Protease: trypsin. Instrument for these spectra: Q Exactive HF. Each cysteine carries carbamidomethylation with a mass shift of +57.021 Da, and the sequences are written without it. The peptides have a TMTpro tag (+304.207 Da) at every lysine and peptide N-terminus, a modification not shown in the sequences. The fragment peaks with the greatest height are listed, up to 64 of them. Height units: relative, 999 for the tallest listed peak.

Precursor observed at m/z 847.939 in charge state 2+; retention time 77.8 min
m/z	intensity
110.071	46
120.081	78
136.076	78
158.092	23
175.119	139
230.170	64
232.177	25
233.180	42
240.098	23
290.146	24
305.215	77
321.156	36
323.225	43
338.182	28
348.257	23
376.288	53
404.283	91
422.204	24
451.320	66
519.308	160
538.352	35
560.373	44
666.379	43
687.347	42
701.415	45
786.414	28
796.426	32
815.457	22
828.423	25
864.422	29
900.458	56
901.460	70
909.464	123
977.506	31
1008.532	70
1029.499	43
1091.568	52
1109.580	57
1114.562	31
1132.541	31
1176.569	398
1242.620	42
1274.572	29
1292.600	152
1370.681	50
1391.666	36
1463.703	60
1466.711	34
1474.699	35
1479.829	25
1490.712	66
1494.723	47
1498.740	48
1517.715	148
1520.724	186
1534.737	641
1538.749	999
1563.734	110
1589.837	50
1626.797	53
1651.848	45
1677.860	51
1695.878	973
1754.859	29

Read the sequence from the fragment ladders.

Precursor neutral mass is 1693.863 Da (m/z 847.939, charge state 2+).

y series (read from the C-terminus; start 19.018, water plus a proton):
y1 175.119: +156.101 = R
y2 338.182: +163.063 = Y
y ion 687.347: +349.165 = an unread stretch
y ion 786.414: +99.067 = V
y ion 900.458: +114.044 = N
y ion 1029.499: +129.041 = E
y ion 1176.569: +147.070 = F
Gap from the last y ion to MH+: 518.30 = a gap, perhaps D + V, after taking off the terminal +304.21

In the b series, reading runs from the N-terminus and begins at a proton (1.007):
b1 404.283: +403.276 = V with the terminal +304.21
b2 519.308: +115.025 = D
b3 666.379: +147.071 = F
b5 909.464: +243.085 = a gap, perhaps D + Q, or E + N, or G + W
b6 1008.532: +99.068 = V
b7 1109.580: +101.048 = T

Given the precursor mass, the b ion at 1109.580 and the y ion at 338.182 break bonds that are 248.12 apart: a gap, perhaps F + T

Reading, N- to C-terminus: VDFENVT<gap 248.12>YR (unresolved stretches are given as masses).

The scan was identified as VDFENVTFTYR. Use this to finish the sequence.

Gap 248.12 -> FT (248.116)
Peptide mass: 1693.864 Da (calculated).

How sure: 99%
Annotation: 175.119 -> y1+, 338.182 -> y2+, 687.347 -> y5+, 786.414 -> y6+, 900.458 -> y7+, 1029.499 -> y8+, 1176.569 -> y9+, 404.283 -> b1+, 519.308 -> b2+, 666.379 -> b3+, 909.464 -> b5+, 1008.532 -> b6+, 1109.580 -> b7+, 158.092 -> y1-NH3+, 321.156 -> y2-NH3+, 422.204 -> y3-NH3+, 1274.572 -> y10-NH3+, 1091.568 -> b7-H2O+, 376.288 -> a1+, 120.081 -> immonium F, 136.076 -> immonium Y, 305.215 -> whole tag